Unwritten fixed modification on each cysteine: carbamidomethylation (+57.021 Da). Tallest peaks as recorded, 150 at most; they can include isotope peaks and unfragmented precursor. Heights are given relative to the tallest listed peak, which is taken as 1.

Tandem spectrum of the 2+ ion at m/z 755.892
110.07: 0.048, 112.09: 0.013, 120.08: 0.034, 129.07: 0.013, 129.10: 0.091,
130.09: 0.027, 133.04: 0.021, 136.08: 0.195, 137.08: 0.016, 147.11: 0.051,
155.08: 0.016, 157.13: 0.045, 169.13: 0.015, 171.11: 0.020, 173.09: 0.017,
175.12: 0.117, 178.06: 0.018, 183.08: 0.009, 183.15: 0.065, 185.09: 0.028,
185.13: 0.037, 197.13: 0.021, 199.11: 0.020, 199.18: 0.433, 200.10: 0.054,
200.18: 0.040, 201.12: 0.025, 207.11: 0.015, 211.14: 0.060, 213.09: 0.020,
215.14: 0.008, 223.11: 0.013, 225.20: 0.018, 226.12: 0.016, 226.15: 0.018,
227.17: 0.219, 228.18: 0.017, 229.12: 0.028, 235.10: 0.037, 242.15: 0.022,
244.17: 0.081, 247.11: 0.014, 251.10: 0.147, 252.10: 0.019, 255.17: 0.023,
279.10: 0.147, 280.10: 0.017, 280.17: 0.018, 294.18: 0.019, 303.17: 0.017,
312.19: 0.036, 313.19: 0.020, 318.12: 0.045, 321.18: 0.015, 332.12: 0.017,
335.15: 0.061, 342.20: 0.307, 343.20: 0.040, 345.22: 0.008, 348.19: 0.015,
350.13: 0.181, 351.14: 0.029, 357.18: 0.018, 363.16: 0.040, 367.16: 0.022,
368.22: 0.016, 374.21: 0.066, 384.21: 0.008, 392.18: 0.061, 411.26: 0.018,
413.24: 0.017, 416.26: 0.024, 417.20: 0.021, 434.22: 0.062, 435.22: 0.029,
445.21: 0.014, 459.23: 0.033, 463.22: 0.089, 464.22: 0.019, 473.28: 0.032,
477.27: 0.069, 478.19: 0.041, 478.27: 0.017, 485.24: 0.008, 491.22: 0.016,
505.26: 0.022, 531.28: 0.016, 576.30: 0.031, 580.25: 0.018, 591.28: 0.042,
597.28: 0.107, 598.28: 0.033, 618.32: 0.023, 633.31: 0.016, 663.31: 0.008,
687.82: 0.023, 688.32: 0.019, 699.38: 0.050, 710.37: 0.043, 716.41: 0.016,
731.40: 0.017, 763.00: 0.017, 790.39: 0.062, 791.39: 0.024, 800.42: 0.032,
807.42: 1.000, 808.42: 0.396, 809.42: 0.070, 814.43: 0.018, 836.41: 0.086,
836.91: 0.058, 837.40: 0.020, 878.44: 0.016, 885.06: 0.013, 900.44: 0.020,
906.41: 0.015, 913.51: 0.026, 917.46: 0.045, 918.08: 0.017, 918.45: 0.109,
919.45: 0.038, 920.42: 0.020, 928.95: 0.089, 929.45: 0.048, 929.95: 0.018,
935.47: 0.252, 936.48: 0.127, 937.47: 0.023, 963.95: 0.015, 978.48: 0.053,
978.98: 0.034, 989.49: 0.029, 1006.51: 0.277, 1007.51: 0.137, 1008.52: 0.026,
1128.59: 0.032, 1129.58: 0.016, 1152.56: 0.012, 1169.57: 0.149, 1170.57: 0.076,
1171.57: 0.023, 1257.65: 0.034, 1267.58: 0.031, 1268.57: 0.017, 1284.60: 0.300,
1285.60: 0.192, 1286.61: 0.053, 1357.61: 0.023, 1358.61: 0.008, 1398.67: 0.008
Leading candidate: LIDYAQPIYVCR (confidence 99%)
Modified residues: only the fixed ones | Elemental formula: C69H107N17O19S | Calculated monoisotopic mass: 1509.7650 Da | Share of listed intensity explained: 75% | Cleavages seen: 10 of 11 | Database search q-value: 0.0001
Assigned peaks:
112.09,imm(R-17)
133.04,imm(C(cam))
136.08,imm(Y)
137.08,imm(Y) iso1
175.12,y1
183.15,PI-28 internal
199.18,a2
200.10,AQ internal
200.18,a2 iso1
201.12,ID-28 internal
211.14,PI internal
226.12,QP internal
227.17,b2
228.18,b2 iso1
229.12,ID internal
251.10,DY-28 internal
252.10,DY-28 internal iso1
279.10,DY internal
280.10,DY internal iso1
318.12,y2-17
335.15,y2
342.20,b3
343.20,b3 iso1
350.13,DYA internal
351.14,DYA internal iso1
363.16,YAQ internal
374.21,PIY internal
392.18,IDY internal
434.22,y3
435.22,y3 iso1
463.22,IDYA internal
464.22,IDYA internal iso1
473.28,PIYV internal
477.27,a4
478.19,DYAQ internal
478.27,a4 iso1
505.26,b4
576.30,b5
580.25,y4-17
597.28,y4
598.28,y4 iso1
710.37,y5
790.39,y6-17
791.39,y6-17 iso1
807.42,y6
808.42,y6 iso1
809.42,y6 iso2
918.45,y7-17
919.45,y7-17 iso1
935.47,y7
936.48,y7 iso1
989.49,y8-17
1006.51,y8
1007.51,y8 iso1
1008.52,y8 iso2
1152.56,y9-17
1169.57,y9
1170.57,y9 iso1
1171.57,y9 iso2
1267.58,y10-17
1284.60,y10
1285.60,y10 iso1
1286.61,y10 iso2

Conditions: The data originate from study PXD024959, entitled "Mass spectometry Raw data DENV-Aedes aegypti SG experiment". Species in the dataset: Aedes aegypti and Dengue virus. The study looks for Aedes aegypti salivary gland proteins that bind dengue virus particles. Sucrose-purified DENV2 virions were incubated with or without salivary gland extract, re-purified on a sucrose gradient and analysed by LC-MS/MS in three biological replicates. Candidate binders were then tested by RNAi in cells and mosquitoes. Digested with trypsin.